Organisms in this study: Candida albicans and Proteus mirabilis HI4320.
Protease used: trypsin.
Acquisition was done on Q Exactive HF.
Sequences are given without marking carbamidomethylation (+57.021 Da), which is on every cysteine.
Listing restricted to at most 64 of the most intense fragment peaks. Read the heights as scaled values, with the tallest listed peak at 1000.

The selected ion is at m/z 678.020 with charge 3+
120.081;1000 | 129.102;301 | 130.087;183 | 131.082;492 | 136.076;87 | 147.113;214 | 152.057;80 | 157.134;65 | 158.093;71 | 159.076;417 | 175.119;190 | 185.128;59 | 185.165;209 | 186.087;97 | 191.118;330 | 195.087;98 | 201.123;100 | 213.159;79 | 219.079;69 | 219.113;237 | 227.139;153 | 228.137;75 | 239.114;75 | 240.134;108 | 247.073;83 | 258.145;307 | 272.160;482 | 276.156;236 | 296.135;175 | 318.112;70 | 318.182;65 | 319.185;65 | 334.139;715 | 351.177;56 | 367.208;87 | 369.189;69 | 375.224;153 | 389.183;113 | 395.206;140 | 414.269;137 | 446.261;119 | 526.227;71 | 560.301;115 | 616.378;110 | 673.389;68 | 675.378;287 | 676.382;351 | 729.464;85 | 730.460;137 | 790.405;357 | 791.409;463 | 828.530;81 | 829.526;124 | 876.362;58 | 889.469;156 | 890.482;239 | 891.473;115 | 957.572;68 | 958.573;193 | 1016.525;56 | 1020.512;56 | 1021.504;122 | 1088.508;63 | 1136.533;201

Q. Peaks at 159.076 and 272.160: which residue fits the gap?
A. The observed gap, 113.084, agrees with the residue mass of leucine or isoleucine (L/I), 113.084.

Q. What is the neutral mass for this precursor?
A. It is 2031.038 Da, since (m/z − 1.00728) × 3 gives that value.

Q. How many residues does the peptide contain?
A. Length: 19 residues.

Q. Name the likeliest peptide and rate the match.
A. SALVTGHVNHDDLINAVEK
Match confidence: 99%
Next best: none in contention

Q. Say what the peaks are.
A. 147.113 = y1; 276.156 = y2; 375.224 = y3; 446.261 = y4; 560.301 = y5; 673.389 = y6; 159.076 = b2; 272.160 = b3; 1016.525 = b10; 129.102 = y1-H2O; 130.087 = y1-NH3; 258.145 = y2-H2O; 131.082 = a2; 296.135 = internal TGH; 351.177 = internal HVN; 395.206 = internal VTGH
Another precursor seems to contribute: FADMVDGQTITR (2+), giving 175.119 = y1; 219.113 = b2; 334.139 = b3; 675.378 = y6; 790.405 = y7; 889.469 = y8; 1020.512 = y9